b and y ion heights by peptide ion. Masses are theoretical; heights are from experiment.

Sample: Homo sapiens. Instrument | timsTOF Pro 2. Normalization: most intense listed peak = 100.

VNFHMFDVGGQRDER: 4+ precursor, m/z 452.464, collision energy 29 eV
152.584,3 y2++
304.162,64 y2+
409.199,34 y7++
419.188,27 y3+
458.733,82 y8++
498.246,23 b4+
516.247,24 y9++
575.290,43 y4+
589.781,100 y10++
655.301,76 y11++
723.831,43 y12++
760.370,29 y6+
776.355,21 b6+
817.391,16 y7+
891.382,13 b7+
1031.486,26 y9+

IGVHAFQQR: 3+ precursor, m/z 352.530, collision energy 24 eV
303.178,19 y2+
393.704,26 y6++
407.240,16 b4+
431.236,36 y3+
441.235,8 b8++
443.238,20 y7++
471.749,22 y8++
578.305,41 y4+
625.346,12 b6+
649.342,100 y5+
786.401,26 y6+

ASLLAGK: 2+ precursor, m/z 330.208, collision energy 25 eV
272.160,83 b3+
275.171,62 y3+
388.255,79 y4+
501.340,88 y5+
588.372,100 y6+

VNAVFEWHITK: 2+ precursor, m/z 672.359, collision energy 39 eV
214.119,42 b2+
285.156,100 b3+
361.245,49 y3+
384.224,59 b4+
498.303,45 y4+
531.293,23 b5+
660.335,38 b6+
684.383,21 y5+
813.425,53 y6+
846.414,15 b7+
960.494,79 y7+
983.473,27 b8+
1059.562,64 y8+
1130.599,12 y9+
1197.605,10 b10+
1244.642,20 y10+

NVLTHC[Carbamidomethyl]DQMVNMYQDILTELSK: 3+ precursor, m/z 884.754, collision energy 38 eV
234.145,27 y2+
347.229,24 y3+
476.271,13 y4+
484.716,100 b8++
523.790,30 y9++
550.237,34 b9++
577.319,54 y5+
599.771,33 b10++
605.322,28 y10++
656.792,41 b11++
670.842,26 y11++
690.403,53 y6+
722.312,73 b12++
727.863,33 y12++
777.398,25 y13++
803.487,50 y7+
803.844,24 b13++
840.367,14 b7+
842.918,25 y14++
867.873,48 b14++
918.514,28 y8+
925.387,11 b15++
968.425,52 b8+
981.929,29 b16++
1038.471,8 b17++
1046.573,64 y9+
1088.995,18 b18++
1099.466,40 b9+
1163.529,26 y19++
1198.534,20 b10+
1209.636,24 y10+
1220.071,26 y20++
1253.574,21 b21++
1312.577,17 b11+
1340.677,12 y11+
1443.618,22 b12+
1454.720,20 y12+

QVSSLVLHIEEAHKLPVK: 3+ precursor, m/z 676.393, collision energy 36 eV
246.181,50 y2+
315.166,4 b3+
343.234,84 y3+
396.758,40 y7++
402.198,35 b4+
432.751,30 b8++
456.318,23 y4+
461.279,39 y8++
525.801,15 y9++
582.343,44 y10++
584.413,52 y5+
614.351,31 b6+
650.872,43 y11++
653.854,4 b12++
707.414,100 y12++
721.472,33 y6+
722.383,18 b13++
727.435,21 b7+
756.948,88 y13++
786.431,49 b14++
792.509,18 y7+
813.490,32 y14++
857.007,25 y15++
864.494,15 b8+
891.499,36 b16++
900.523,72 y16++
921.552,25 y8+
941.033,35 b17++
950.057,36 y17++
1050.594,31 y9+
1163.678,23 y10+
1235.663,23 b11+
1300.737,20 y11+
1306.700,4 b12+

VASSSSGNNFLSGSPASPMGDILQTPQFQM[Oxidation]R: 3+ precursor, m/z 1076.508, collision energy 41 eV
450.213,28 y3+
526.253,75 y8++
582.795,72 y9++
822.393,90 y6+
839.408,72 y14++
923.440,44 y7+
951.417,39 b10+
966.969,100 y17++
1010.485,67 y18++
1051.499,59 y8+
1139.054,77 y21++
1151.533,45 b12+
1295.586,50 b14+
1463.676,62 b16+